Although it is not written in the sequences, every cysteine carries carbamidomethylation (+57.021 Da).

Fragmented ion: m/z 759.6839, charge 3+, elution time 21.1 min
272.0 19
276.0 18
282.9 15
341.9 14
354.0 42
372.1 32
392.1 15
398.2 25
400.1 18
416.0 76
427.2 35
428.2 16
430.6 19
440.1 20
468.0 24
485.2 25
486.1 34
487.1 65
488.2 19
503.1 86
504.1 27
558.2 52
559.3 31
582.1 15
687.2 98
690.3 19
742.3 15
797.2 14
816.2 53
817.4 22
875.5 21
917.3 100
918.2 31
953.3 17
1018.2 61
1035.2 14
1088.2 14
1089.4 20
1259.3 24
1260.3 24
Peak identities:
354.0 → b4-H2O
372.1 → b4
398.2 → y4-H2O
416.0 → y4
487.1 → y5
488.2 → y5 isotope
503.1 → b5
504.1 → b5 isotope
558.2 → y6
582.1 → b6-H2O
687.2 → y7
816.2 → y8
817.4 → y8 isotope
917.3 → y9
918.2 → y9 isotope
953.3 → y18^2
1018.2 → y10
1089.4 → b10
1259.3 → b12
1260.3 → b12 isotope
Sequence: ADGQMPDDMKGITTEEAAPTAK, probability 90%
Formula: C93H153N25O37S2
Calculated monoisotopic mass: 2276.0301 Da
Precursor error: -0.1 ppm
Organism: Mus musculus

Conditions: Sample from Mus musculus. The protease used was trypsin. Data acquired on LTQ Orbitrap Velos. The fragment scans are low resolution (about ±0.5 m/z).